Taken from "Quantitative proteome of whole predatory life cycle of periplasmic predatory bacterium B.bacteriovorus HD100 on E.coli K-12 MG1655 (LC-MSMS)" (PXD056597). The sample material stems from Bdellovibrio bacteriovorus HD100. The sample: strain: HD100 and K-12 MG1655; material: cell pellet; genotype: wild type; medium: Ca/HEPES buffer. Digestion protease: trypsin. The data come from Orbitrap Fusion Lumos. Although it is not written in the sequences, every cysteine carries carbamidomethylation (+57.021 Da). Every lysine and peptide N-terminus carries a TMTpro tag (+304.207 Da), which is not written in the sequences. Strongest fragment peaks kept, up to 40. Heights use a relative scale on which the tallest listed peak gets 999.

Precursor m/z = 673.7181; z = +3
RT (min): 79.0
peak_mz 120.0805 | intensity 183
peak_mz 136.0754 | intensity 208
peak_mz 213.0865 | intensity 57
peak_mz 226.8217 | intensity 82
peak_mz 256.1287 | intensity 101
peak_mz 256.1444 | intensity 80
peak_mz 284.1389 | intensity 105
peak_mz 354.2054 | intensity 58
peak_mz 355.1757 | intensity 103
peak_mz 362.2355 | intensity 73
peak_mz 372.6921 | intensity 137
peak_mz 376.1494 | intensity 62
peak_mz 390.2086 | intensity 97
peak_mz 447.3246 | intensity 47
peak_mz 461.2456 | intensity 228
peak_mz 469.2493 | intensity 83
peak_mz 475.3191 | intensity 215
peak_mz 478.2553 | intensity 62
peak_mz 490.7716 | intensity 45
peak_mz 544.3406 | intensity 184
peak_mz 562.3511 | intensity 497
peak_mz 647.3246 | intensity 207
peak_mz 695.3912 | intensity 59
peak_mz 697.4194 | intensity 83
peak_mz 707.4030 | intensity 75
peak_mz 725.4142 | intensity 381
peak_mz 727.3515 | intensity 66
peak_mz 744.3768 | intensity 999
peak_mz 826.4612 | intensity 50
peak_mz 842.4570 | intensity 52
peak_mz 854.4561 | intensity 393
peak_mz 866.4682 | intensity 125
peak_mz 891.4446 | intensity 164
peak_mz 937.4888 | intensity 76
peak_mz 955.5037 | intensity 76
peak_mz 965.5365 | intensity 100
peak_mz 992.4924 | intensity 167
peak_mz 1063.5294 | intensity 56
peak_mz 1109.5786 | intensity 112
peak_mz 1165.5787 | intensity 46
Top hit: IYGGGGGVIVFDEK (confidence 90%)
Modifications: only the fixed ones; Formula: C81[13C]14H149N17[15N]4O26; Precursor error: -0.4 ppm; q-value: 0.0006; Protein match: Fused isobutyryl-CoA mutase (icmF, Q6MLZ8); Neutral mass: 2018.132 Da; Order not shown by the fragments: I1-G4, I9-V10, F11-K14
Fragment assignments:
peak_mz 120.0805 | intensity 183 | assignment Imm-F
peak_mz 136.0754 | intensity 208 | assignment Imm-Y
peak_mz 213.0865 | intensity 57 | assignment unassigned
peak_mz 226.8217 | intensity 82 | assignment unassigned
peak_mz 256.1287 | intensity 101 | assignment unassigned
peak_mz 256.1444 | intensity 80 | assignment unassigned
peak_mz 284.1389 | intensity 105 | assignment unassigned
peak_mz 354.2054 | intensity 58 | assignment unassigned
peak_mz 355.1757 | intensity 103 | assignment unassigned
peak_mz 362.2355 | intensity 73 | assignment unassigned
peak_mz 372.6921 | intensity 137 | assignment unassigned
peak_mz 376.1494 | intensity 62 | assignment unassigned
peak_mz 390.2086 | intensity 97 | assignment unassigned
peak_mz 447.3246 | intensity 47 | assignment unassigned
peak_mz 461.2456 | intensity 228 | assignment unassigned
peak_mz 469.2493 | intensity 83 | assignment unassigned
peak_mz 475.3191 | intensity 215 | assignment unassigned
peak_mz 478.2553 | intensity 62 | assignment unassigned
peak_mz 490.7716 | intensity 45 | assignment unassigned
peak_mz 544.3406 | intensity 184 | assignment unassigned
peak_mz 562.3511 | intensity 497 | assignment y2-H2O
peak_mz 647.3246 | intensity 207 | assignment unassigned
peak_mz 695.3912 | intensity 59 | assignment b4
peak_mz 697.4194 | intensity 83 | assignment unassigned
peak_mz 707.4030 | intensity 75 | assignment unassigned
peak_mz 725.4142 | intensity 381 | assignment unassigned
peak_mz 727.3515 | intensity 66 | assignment unassigned
peak_mz 744.3768 | intensity 999 | assignment unassigned
peak_mz 826.4612 | intensity 50 | assignment unassigned
peak_mz 842.4570 | intensity 52 | assignment y4
peak_mz 854.4561 | intensity 393 | assignment unassigned
peak_mz 866.4682 | intensity 125 | assignment b7
peak_mz 891.4446 | intensity 164 | assignment unassigned
peak_mz 937.4888 | intensity 76 | assignment unassigned
peak_mz 955.5037 | intensity 76 | assignment unassigned
peak_mz 965.5365 | intensity 100 | assignment b8
peak_mz 992.4924 | intensity 167 | assignment unassigned
peak_mz 1063.5294 | intensity 56 | assignment unassigned
peak_mz 1109.5786 | intensity 112 | assignment unassigned
peak_mz 1165.5787 | intensity 46 | assignment unassigned
Apparently also in the isolation window: GISYETATFPWAASGR, 3+, precursor 673.35. Ions: y4 390.21, y5 461.25, b2 475.32, y6 647.32, b4 725.41, y7 744.38, b5 854.46, y8 891.44, b6 955.50, y9 992.49, y10 1063.53